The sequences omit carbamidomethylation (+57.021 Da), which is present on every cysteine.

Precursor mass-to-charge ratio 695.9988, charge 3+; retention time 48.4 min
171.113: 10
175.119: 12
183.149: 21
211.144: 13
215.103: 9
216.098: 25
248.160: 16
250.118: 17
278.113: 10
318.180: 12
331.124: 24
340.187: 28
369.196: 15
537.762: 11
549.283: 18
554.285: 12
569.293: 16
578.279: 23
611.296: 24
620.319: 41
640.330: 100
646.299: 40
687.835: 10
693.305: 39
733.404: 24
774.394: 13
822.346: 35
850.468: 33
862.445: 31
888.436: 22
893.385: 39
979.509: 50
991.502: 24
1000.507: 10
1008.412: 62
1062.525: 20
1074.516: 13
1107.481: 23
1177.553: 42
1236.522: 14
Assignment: KDEPVAPIEVDAEDTNDTK - confident, 99%
Elemental formula: C87H140N22O37
Theoretical neutral mass: 2084.9750 Da
Precursor mass error: -0.2 ppm
Explained intensity: 56%
Backbone bonds with an ion: 11 of 18
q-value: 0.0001
From protein: Nucleolar protein NOP5 (GL50803_005359, A8BBN0)
Taxon: Giardia intestinalis
Residues whose order the peaks leave open: K1-V5, T15-D17, T18-K19
Assigned peaks:
m/z 248.160: y2
m/z 578.279: y5
m/z 693.305: y6
m/z 822.346: y7
m/z 893.385: y8
m/z 1008.412: y9
m/z 1107.481: y10
m/z 1236.522: y11
m/z 569.293: b5
m/z 640.330: b6
m/z 369.196: b7(2+)
m/z 850.468: b8
m/z 979.509: b9
m/z 171.113: internal-VA
m/z 183.149: internal-PI-CO
m/z 211.144: internal-PI
m/z 215.103: internal-VD
m/z 340.187: internal-PIE
m/z 554.285: internal-PIEVD
Another precursor seems to contribute: SQDAEEIATICR (2+, m/z 696.82): y1 175.119, b2 216.098, b3 331.124, y4 549.283, y5 620.319, y6 733.404, y7 862.445, y9 1062.525, y10 1177.553

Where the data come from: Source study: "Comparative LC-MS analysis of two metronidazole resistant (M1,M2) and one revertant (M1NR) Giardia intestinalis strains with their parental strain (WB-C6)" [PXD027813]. This sample is of Giardia lamblia ATCC 50803 origin. Sample details: material: trophozoite cells; medium: TYI-S-33; strain: WB-C6; genotype: parental, metronidazole sensitive. The protein sample was treated with trypsin for digestion. The spectra come from Q Exactive Plus, and fragmentation was by HCD.